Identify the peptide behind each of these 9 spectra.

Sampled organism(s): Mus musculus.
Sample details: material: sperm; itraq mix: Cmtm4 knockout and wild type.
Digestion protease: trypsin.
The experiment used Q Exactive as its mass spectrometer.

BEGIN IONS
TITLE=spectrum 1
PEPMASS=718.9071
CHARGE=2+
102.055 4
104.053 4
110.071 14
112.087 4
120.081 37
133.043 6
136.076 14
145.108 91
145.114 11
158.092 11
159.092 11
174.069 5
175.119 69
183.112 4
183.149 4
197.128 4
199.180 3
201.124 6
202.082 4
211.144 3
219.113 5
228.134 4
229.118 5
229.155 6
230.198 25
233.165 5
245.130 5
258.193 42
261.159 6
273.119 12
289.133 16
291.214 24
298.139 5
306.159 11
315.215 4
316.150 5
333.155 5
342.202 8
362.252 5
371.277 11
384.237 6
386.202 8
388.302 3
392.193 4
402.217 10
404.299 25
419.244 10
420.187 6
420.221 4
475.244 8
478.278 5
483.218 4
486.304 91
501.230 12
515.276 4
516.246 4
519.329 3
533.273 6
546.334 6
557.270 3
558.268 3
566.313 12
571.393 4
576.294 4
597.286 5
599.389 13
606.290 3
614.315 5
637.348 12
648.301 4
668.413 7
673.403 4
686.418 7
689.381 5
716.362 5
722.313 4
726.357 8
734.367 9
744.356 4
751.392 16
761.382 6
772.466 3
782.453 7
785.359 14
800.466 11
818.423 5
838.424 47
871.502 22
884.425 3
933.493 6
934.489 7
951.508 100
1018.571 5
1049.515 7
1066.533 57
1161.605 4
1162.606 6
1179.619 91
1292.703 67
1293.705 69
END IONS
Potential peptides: {"[+144.1021]-ILDLSNAFLMR": "confident"}
Chemical formula: C62[13C]3H109N16[15N]O17S
Bonds covered: 10 of 10
Protein: Mitochondrial intermediate peptidase (Mipep, A6H611)
Protein positions: 210-220
Stretches of unproven order: none
Explained peaks:
104.05: imm. M
112.09: imm. R-17
120.08: imm. F
145.11: whole tag
158.09: y1-17
175.12: y1
183.11: internal-LS-18
201.12: internal-LS
202.08: internal-SN
219.11: internal-AF
229.12: internal-LD
230.20: a1
233.17: internal-FL-28
245.13: internal-LM
258.19: b1
261.16: internal-FL
273.12: internal-SNA
289.13: y2-17
298.14: internal-DLS-18
306.16: y2
316.15: internal-DLS
333.16: internal-NAF
342.20: internal-LDL
371.28: b2
386.20: internal-LSNA
402.22: y3-17
419.24: y3
420.19: internal-SNAF
486.30: b3
566.31: y4
571.39: a4
599.39: b4
637.35: y5
668.41: b5-18
686.42: b5
734.37: y6-17
751.39: y6
772.47: a6
782.45: b6-18
800.47: b6
838.42: y7
871.50: b7
933.49: y8-18
934.49: y8-17
951.51: y8
1018.57: b8
1049.52: y9-17
1066.53: y9
1161.61: y10-18
1162.61: y10-18 13C
1179.62: y10

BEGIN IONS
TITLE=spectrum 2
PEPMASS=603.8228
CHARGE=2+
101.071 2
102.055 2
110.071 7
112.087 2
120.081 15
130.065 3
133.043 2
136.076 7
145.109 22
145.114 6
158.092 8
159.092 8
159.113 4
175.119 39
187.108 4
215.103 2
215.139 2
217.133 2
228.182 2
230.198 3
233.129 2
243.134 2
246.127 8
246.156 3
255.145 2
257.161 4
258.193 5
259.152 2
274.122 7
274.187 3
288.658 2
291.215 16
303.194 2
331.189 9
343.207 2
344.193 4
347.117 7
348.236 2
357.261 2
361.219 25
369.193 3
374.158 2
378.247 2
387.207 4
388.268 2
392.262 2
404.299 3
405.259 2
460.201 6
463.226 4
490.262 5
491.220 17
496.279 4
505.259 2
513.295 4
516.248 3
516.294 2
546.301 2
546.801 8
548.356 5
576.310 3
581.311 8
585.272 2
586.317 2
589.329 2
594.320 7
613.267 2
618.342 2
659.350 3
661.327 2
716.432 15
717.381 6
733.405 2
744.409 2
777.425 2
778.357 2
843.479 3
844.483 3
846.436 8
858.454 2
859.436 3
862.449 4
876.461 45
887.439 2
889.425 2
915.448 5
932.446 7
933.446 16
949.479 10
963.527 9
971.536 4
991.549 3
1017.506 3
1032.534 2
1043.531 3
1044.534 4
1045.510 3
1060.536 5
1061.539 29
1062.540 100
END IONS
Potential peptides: {"[+144.1021]-WC[+57.0215]ILESVR": "confident"}
Chemical formula: C51[13C]3H87N14[15N]O14S
Bonds covered: 6 of 7
Protein: 24-hydroxycholesterol 7-alpha-hydroxylase (Cyp39a1, Q9JKJ9)
Protein positions: 331-338
Stretches of unproven order: none
Explained peaks:
102.06: imm. E
112.09: imm. R-17
133.04: imm. C(cam)
145.11: whole tag
158.09: y1-17
159.09: imm. W
175.12: y1
257.16: y2-17
274.19: y2
303.19: a1
331.19: b1
343.21: y3-18
344.19: y3-17
361.22: y3
387.21: internal-C[+57.0215]IL
463.23: a2
490.26: y4
491.22: b2
516.25: internal-C[+57.0215]ILE
576.31: a3
586.32: y5-17
716.43: y6
717.38: b4
846.44: b5
858.45: y7-18
859.44: y7-17
876.46: y7
915.45: b6-18
1032.53: b7

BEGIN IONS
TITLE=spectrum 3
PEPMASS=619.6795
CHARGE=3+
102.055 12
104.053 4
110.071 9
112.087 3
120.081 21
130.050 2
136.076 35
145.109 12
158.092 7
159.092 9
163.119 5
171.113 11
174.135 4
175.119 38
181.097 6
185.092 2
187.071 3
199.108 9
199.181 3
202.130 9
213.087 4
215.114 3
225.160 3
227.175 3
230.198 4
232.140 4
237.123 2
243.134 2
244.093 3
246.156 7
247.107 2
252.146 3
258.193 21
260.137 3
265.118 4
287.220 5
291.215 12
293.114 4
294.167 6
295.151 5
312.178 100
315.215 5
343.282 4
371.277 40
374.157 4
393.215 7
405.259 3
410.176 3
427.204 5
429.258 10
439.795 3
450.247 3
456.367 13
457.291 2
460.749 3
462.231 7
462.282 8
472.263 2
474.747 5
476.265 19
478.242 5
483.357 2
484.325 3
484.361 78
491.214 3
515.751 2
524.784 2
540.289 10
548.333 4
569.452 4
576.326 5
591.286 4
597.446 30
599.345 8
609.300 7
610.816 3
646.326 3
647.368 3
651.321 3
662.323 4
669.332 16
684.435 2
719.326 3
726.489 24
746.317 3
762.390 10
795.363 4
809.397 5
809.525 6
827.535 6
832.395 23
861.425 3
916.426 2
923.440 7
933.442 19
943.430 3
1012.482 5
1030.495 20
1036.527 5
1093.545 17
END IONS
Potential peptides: {"[+144.1021]-LILLETPTYELDHR": "confident"}
Chemical formula: C82[13C]3H137N20[15N]O25
Bonds covered: 13 of 13
Protein: Dynein axonemal intermediate chain 7 (Dnai7, Q6TDU8)
Protein positions: 152-165
Stretches of unproven order: none
Explained peaks:
102.06: imm. E
110.07: imm. H
112.09: imm. R-17
136.08: imm. Y
145.11: whole tag
158.09: y1-17
171.11: internal-TP-28
175.12: y1
181.10: internal-TP-18
199.11: internal-TP
199.18: internal-IL-28
227.18: internal-IL
230.20: a1
237.12: internal-TY-28
243.13: internal-LE
247.11: internal-TY-18
258.19: b1
265.12: internal-TY
293.11: internal-YE
294.17: y2-18
295.15: y2-17
312.18: y2
343.28: a2
371.28: b2
410.18: y3-17
427.20: y3
456.37: a3
484.36: b3
491.21: internal-PTYE
515.75: y8(2+)
540.29: y4
569.45: a4
597.45: b4
651.32: y5-18
669.33: y5
719.33: internal-PTYELD
726.49: b5
809.53: b6-18
827.54: b6
832.40: y6
933.44: y7
1012.48: y8-18
1030.50: y8

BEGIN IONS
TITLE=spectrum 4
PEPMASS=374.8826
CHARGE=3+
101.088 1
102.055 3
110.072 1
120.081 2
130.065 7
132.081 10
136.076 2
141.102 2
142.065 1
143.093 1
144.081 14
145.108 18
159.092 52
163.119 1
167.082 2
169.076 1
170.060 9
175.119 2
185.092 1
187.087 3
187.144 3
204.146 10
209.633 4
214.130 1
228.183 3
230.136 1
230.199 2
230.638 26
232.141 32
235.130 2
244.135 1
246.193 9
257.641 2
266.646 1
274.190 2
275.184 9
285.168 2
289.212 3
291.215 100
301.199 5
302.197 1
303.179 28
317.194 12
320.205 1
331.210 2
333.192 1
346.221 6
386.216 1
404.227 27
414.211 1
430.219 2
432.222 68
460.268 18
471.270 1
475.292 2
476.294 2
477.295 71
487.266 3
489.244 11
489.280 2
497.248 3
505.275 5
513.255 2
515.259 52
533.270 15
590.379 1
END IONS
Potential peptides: {"[+144.1021]-SAETIWK[+144.1021]": "confident"}
Chemical formula: C46[13C]6H83N11[15N]2O14
Bonds covered: 6 of 6
Protein: L-lactate dehydrogenase (Ldhal6b, Q8BVP2)
Protein positions: 369-375
Stretches of unproven order: none
Explained peaks:
102.06: imm. E
145.11: whole tag
159.09: imm. W
204.15: a1
230.64: y2-17(2+)
232.14: b1
274.19: y1-17
275.18: a2
285.17: b2-18
291.22: y1
303.18: b2
346.22: y4(2+)
404.23: a3
414.21: b3-18
432.22: b3
460.27: y2-17
477.30: y2
505.28: a4
515.26: b4-18
533.27: b4
590.38: y3

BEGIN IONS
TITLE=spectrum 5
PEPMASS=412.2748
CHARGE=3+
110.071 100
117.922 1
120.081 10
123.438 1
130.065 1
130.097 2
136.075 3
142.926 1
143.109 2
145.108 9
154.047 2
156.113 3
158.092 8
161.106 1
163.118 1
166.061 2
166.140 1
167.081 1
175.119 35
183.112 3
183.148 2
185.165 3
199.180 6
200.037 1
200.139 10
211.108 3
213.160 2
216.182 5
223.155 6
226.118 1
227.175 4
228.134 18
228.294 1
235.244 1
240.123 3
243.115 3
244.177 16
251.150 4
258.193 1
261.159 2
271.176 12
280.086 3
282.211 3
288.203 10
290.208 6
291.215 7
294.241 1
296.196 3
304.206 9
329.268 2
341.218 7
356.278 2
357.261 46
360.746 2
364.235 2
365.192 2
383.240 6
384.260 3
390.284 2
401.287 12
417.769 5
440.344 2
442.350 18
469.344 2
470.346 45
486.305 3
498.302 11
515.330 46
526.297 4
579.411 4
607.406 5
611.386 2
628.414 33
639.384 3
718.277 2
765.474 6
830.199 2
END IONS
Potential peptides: {"[+144.1021]-VLLHLNLLR": "confident"}
Chemical formula: C55[13C]3H103N16[15N]O12
Bonds covered: 8 of 8
Protein: Leucine-rich repeat-containing protein 71 (Lrrc71, Q9D3W5)
Protein positions: 474-482
Stretches of unproven order: none
Explained peaks:
110.07: imm. H
145.11: whole tag
158.09: y1-17
175.12: y1
199.18: internal-LL-28
200.14: internal-LN-28
216.18: a1
223.16: internal-LH-28
227.18: internal-LL
228.13: internal-LN
244.18: b1
251.15: internal-LH
271.18: y2-17
288.20: y2
304.21: b4(2+)
329.27: a2
341.22: internal-LNL
357.26: b2
360.75: b5(2+)
364.24: internal-LLH
365.19: internal-HLN
383.24: y6(2+)
384.26: y3-17
401.29: y3
417.77: b6(2+)
442.35: a3
470.35: b3
498.30: y4-17
515.33: y4
579.41: a4
607.41: b4
611.39: y5-17
628.41: y5
765.47: y6

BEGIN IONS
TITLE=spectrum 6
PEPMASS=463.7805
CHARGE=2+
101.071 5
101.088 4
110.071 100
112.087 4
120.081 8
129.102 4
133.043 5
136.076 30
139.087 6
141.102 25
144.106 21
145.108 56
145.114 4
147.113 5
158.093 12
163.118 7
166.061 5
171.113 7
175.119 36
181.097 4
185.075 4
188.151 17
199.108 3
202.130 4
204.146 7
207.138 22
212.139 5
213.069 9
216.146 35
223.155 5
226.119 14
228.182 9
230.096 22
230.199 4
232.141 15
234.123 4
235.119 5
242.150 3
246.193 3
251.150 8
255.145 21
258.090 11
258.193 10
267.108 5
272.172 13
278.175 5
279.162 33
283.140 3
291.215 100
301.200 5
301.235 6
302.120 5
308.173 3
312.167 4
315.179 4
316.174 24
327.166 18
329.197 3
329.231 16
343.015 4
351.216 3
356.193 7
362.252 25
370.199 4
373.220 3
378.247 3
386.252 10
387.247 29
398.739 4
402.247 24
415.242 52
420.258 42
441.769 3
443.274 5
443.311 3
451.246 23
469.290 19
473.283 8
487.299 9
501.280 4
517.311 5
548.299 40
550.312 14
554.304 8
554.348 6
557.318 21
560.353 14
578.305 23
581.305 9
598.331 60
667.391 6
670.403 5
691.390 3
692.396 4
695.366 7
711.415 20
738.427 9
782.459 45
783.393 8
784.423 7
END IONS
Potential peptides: {"[+144.1021]-ALPQTPR": "confident"}
Chemical formula: C38[13C]3H71N12[15N]O11
Bonds covered: 6 of 6
Protein: Serine/arginine repetitive matrix protein 2 (Srrm2, Q8BTI8)
Protein positions: 1444-1450
Stretches of unproven order: none
Explained peaks:
101.07: imm. Q
112.09: imm. R-17
145.11: whole tag
158.09: y1-17
175.12: y1
188.15: a1
216.15: b1
255.15: y2-17
272.17: y2
301.24: a2
329.23: b2
356.19: y3-17
373.22: y3
501.28: y4
554.35: b4
581.31: y5-17
598.33: y5
711.42: y6

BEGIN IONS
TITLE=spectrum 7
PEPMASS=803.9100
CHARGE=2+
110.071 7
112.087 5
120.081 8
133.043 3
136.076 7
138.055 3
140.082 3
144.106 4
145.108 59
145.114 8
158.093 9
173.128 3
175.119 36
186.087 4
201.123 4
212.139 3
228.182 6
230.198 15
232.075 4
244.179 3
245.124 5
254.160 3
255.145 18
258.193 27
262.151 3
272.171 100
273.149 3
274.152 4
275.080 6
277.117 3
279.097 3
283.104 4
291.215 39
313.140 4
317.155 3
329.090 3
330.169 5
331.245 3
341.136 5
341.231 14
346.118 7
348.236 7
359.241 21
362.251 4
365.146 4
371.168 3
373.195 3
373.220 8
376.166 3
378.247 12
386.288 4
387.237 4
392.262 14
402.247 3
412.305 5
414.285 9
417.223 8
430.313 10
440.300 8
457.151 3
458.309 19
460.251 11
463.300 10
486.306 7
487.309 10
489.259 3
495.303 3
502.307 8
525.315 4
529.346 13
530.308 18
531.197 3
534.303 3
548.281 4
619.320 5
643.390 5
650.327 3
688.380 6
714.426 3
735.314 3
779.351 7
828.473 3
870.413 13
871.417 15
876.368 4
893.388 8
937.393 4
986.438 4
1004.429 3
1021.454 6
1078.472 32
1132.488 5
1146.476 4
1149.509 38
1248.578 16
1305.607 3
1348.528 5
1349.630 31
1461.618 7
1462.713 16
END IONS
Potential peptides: {"[+144.1021]-ITVAGQNC[+57.0215]AFEPR": "confident"}
Chemical formula: C66[13C]3H111N20[15N]O21S
Bonds covered: 11 of 12
Protein: Plexin-B2 (Plxnb2, B2RXS4)
Protein positions: 841-853
Stretches of unproven order: F10-E11
Explained peaks:
112.09: imm. R-17
120.08: imm. F
133.04: imm. C(cam)
145.11: whole tag
158.09: y1-17
173.13: internal-TV-28
175.12: y1
186.09: internal-GQ
201.12: internal-TV
230.20: a1
232.08: internal-C[+57.0215]A
254.16: y2-18
255.15: y2-17
258.19: b1
272.17: y2
275.08: internal-NC[+57.0215]
277.12: internal-FE
331.25: a2
341.23: b2-18
346.12: internal-NC[+57.0215]A
359.24: b2
371.17: internal-AGQN
430.31: a3
440.30: b3-18
458.31: b3
529.35: b4
548.28: y4
619.32: y5
714.43: b6
779.35: y6
828.47: b7
876.37: y7-17
893.39: y7
1004.43: y8-17
1021.45: y8
1078.47: y9
1132.49: y10-17
1149.51: y10
1248.58: y11
1349.63: y12

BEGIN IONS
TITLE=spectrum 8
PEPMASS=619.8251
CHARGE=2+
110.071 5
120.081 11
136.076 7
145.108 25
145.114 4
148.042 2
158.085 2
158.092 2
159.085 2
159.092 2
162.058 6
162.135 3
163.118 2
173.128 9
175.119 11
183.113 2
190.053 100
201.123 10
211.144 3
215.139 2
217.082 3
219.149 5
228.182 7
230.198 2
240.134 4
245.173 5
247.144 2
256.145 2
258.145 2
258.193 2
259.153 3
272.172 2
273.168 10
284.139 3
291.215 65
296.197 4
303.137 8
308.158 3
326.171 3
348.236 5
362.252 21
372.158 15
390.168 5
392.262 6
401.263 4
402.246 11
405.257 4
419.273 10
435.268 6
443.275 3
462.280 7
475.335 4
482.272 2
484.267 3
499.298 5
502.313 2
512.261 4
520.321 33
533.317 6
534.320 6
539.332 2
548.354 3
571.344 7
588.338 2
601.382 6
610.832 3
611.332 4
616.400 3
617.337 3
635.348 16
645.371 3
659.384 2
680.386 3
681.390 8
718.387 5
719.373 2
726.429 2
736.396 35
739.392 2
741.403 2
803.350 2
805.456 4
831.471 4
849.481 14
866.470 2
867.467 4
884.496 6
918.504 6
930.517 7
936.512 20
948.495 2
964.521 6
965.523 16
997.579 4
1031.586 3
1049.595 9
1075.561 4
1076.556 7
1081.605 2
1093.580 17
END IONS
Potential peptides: {"[+42.0106]-M[+15.9949]ISLTDTQK[+144.1021]": "confident"}
Chemical formula: C49[13C]3H91N12[15N]O19S
Bonds covered: 8 of 8
Protein: Vesicle transport protein GOT1B (Golt1b, Q9CR60)
Protein positions: 1-9
Stretches of unproven order: none
Explained peaks:
145.11: whole tag
162.06: a1
173.13: internal-IS-28
183.11: internal-IS-18
190.05: b1
201.12: internal-IS
215.14: internal-LT
217.08: internal-TD
291.22: y1
303.14: b2
326.17: b3-64
372.16: b3-18
390.17: b3
401.26: y2-18
402.25: y2-17
419.27: y2
502.31: y3-18
520.32: y3
617.34: y4-18
635.35: y4
718.39: y5-18
719.37: y5-17
736.40: y5
831.47: y6-18
849.48: y6
918.50: y7-18
936.51: y7
1031.59: y8-18
1049.60: y8

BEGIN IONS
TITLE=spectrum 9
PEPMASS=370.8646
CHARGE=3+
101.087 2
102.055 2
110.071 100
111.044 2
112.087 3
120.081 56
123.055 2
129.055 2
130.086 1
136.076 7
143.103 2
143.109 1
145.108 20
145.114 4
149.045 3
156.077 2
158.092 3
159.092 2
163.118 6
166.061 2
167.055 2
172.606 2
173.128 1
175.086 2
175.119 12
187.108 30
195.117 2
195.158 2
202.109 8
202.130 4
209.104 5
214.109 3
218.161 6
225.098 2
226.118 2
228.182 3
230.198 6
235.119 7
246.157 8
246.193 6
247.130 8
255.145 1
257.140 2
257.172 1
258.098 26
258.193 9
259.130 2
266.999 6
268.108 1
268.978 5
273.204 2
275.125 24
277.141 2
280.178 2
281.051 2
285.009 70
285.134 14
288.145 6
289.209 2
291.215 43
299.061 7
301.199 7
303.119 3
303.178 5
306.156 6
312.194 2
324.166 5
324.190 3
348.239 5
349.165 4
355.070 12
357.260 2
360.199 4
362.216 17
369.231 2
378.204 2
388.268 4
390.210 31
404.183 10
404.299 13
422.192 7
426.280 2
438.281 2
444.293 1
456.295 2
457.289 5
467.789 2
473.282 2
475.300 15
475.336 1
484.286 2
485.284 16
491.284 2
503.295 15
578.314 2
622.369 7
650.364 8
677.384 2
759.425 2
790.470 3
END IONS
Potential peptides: {"[+144.1021]-TGSLFHHPA": "confident"}
Chemical formula: C48[13C]3H75N14[15N]O13
Bonds covered: 7 of 8
Protein: Proline dehydrogenase 1, mitochondrial (Prodh, Q9WU79)
Protein positions: 591-599
Stretches of unproven order: P8-A9
Explained peaks:
110.07: imm. H
120.08: imm. F
145.11: whole tag
187.11: y2
218.16: a1
246.16: b1
303.18: b2
306.16: y3-18
324.17: y3
362.22: a3
390.21: b3
422.19: internal-FHH
475.30: a4
485.28: b4-18
503.30: b4
622.37: a5
650.36: b5